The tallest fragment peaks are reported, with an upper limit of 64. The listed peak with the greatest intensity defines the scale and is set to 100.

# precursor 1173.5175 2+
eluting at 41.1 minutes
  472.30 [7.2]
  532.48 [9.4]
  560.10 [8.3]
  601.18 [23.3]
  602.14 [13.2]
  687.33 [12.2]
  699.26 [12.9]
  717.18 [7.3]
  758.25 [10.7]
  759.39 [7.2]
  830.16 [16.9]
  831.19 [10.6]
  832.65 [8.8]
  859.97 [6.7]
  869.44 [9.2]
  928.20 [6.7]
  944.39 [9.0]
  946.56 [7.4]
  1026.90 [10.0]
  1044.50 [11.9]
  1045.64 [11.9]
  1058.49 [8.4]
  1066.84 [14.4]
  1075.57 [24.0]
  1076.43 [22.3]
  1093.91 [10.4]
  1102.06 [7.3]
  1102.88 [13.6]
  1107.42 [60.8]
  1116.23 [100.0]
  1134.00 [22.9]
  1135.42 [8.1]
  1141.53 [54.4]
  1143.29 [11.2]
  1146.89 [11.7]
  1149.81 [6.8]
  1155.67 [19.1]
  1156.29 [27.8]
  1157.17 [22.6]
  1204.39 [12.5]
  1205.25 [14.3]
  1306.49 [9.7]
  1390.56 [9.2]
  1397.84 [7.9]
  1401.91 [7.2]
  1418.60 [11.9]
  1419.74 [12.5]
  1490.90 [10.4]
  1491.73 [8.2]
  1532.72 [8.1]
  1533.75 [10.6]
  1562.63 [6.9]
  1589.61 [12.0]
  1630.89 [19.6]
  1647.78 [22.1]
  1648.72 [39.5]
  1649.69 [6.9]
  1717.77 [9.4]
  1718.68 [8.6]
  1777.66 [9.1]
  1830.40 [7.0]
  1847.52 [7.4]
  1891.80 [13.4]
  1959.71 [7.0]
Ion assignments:
y5: 699.26
y7: 928.20
b2: 472.30
b5: 687.33
b6: 758.25
b8: 946.56
b9: 1075.57
b12: 1418.60
b13: 1532.72
b14: 1647.78
y5-H3PO4: 601.18
y9-H3PO4: 1044.50
b9-NH3: 1058.49
b12 isotope: 1419.74
Putative peptide: (tmt)-QNSGAATSEETLNDS(ph)LEDR - 0.99
Elemental formula: C87[13C]4H150N26[15N]O43P | Theoretical neutral mass: 2345.0223 Da | Precursor error: -0.8 ppm | Intensity explained: 19% | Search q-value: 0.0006

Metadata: The sample was prepared from Homo sapiens. Sample conditions: strain: HEK293T; material: cells; extract: phosphopeptide enrichment (Fe-NTA); fraction: 1. Peptides were produced with trypsin as the protease. The peptide ions were fragmented by CID; the mass spectrometer was Orbitrap Fusion Lumos. Fragment masses are of low resolution, good to about 0.5 m/z.